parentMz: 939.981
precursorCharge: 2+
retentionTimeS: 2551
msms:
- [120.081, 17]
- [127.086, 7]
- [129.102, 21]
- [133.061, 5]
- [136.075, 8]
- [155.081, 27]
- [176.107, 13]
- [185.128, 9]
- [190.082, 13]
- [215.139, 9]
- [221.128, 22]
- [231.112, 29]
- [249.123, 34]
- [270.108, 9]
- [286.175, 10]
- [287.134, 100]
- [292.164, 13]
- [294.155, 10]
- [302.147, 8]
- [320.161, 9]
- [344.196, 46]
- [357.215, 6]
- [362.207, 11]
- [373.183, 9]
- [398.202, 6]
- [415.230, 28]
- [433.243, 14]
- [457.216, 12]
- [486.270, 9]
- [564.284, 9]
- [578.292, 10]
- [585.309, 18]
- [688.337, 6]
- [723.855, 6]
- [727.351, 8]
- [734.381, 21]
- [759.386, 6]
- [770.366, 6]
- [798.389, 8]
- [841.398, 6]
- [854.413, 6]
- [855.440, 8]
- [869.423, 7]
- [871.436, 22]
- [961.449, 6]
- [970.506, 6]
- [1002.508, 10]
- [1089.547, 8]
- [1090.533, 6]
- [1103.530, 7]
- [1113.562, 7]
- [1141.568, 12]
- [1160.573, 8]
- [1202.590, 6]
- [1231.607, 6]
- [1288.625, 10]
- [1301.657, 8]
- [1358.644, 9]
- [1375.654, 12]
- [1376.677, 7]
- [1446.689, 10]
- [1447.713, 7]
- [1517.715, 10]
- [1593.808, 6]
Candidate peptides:
1) FTIAASFGNVHGVYKPGN, 0.99
PTMs: none
Chemical formula: C87H127N23O24
Calculated monoisotopic mass: 1877.9424 Da
Backbone bonds with an ion: 15 of 17
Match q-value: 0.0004
Observed mass: 1877.947 Da
Cleavage: one end was not made by the enzyme
Residues whose order the peaks leave open: F1-T2, G8-N9
Ion assignments: {"y3": 287.13, "b3-H2O": 344.20, "b2": 249.12, "b2-H2O": 231.11, "y4": 415.23, "int PG": 155.08, "a2": 221.13, "y8": 871.44, "y7": 734.38, "Imm-F": 120.08, "b4": 433.24, "y2": 190.08, "int YK": 292.16, "int HGVY": 457.22, "y13": 1375.65, "y11": 1141.57, "b3": 362.21, "y14": 1446.69, "y12": 1288.63, "y5": 578.29, "int TIA": 286.18, "int VHG": 294.16, "y13-NH3": 1358.64, "b11-H2O++": 564.28, "int TI": 215.14, "b5-H2O": 486.27, "y3-NH3": 270.11, "int GVY": 320.16, "int IA": 185.13, "b13": 1301.66, "Imm-Y": 136.08, "int PG-CO": 127.09, "b14-NH3": 1447.71, "y8-NH3": 854.41, "y15++": 759.39, "y9": 970.51, "b12": 1202.59, "y14++": 723.86, "y13++": 688.34, "int TIAA": 357.22, "y4-NH3": 398.20, "y1": 133.06}

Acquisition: The proteins underwent trypsin digestion. MS2 spectra: HCD, acquired on Q Exactive.